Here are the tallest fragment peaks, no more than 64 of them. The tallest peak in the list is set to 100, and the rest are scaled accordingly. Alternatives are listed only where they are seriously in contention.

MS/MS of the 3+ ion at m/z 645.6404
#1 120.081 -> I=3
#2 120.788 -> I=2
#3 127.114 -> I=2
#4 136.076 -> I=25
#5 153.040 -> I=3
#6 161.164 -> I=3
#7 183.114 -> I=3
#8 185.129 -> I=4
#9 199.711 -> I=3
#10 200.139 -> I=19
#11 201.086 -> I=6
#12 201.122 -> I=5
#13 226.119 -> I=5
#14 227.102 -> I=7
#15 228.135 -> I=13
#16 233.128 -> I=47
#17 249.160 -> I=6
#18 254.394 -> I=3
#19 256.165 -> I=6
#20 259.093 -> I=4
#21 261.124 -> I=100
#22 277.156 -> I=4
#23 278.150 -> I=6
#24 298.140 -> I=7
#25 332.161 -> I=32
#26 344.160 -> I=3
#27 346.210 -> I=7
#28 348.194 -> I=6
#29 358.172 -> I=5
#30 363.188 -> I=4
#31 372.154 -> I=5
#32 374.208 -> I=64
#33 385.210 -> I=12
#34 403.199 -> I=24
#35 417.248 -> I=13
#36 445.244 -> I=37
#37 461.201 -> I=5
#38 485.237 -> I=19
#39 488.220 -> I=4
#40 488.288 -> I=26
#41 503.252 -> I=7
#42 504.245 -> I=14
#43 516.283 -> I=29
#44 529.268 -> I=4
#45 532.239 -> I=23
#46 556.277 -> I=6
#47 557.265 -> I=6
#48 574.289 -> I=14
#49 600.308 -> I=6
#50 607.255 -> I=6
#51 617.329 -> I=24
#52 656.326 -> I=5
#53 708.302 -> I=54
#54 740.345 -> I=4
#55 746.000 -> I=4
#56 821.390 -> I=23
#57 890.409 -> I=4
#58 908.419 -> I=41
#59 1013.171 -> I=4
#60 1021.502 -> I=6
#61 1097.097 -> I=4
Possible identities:
* NLEEAVEELSLTDESEK | confident
PTMs: none
Chemical formula: C80H131N19O36
Bonds covered: 9 of 16
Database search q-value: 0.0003
Protein's organism: Trichoplusia ni
Measured neutral mass: 1933.899 Da
Order taken from the database: N1-L2, E3-A5, D13-E14, S15-K17
Fragment matches: 200.139 (a2), 228.135 (b2), 363.188 (y3), 557.265 (b5), 607.255 (y5), 656.326 (b6), 708.302 (y6), 821.390 (y7), 890.409 (y8-H2O), 908.419 (y8), 1021.502 (y9)

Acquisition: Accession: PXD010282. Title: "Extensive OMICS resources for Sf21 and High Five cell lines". Species listed for the study: Spodoptera frugiperda and Trichoplusia ni. Recorded for this sample: strain: High Five; material: cells; extract: tryptic peptides, high pH reversed-phase prefractionated; method: MaxQuant Andromeda peak list, HCD FTMS. The digesting enzyme was trypsin. Charge deconvolution was applied to those fragments whose charge was readable.